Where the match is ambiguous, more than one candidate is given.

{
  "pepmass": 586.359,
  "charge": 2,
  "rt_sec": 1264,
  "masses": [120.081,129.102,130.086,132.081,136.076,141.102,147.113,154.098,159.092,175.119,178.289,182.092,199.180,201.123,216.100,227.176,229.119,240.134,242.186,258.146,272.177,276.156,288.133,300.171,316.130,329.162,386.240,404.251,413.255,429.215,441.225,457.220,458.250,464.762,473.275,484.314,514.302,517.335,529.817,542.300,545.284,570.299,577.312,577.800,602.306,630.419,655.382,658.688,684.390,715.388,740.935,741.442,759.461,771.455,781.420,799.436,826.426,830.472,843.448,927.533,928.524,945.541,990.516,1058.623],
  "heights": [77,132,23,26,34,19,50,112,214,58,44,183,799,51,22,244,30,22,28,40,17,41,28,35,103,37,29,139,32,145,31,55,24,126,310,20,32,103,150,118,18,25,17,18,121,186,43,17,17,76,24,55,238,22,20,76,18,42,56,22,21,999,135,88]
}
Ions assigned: y7 at 945.541, a2 at 199.180, y7^2 at 473.275, b2 at 227.176, y6 at 759.461, W immonium at 159.092, y5 at 630.419, y8^2 at 529.817, int. IWE at 429.215, y3 at 404.251, y1-H2O at 129.102, y7-NH3^2 at 464.762, b4 at 542.300, int. WE at 316.130, y4 at 517.335, y8 at 1058.623, y1 at 147.113, b5 at 655.382, y2 at 276.156, y2-H2O at 258.146, int. IW at 300.171, b3 at 413.255, a4 at 514.302, y3-H2O at 386.240, int. WE-CO at 288.133, int. IK at 242.186, y1-NH3 at 130.086, y7-H2O at 927.533, y7-NH3 at 928.524, int. ELIK at 484.314, int. IW-CO at 272.177
Sequence: IIWELIKEK (very strong, 99%)
Chemical formula: C57H94N12O14; Monoisotopic mass: 1170.7012 Da; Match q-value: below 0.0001; Observed mass: 1170.703 Da

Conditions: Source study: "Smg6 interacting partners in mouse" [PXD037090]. The sample derives from Mus musculus. Experimental condition: material: chromatoid body from testis; genotype: Smg6 germ-cell conditional knockout (Ngn3-Cre); extract: DDX4 immunoprecipitation (chromatoid body isolation). The peptides result from digestion with trypsin. Tandem mass spectra were obtained on LTQ Orbitrap Elite by means of HCD fragmentation.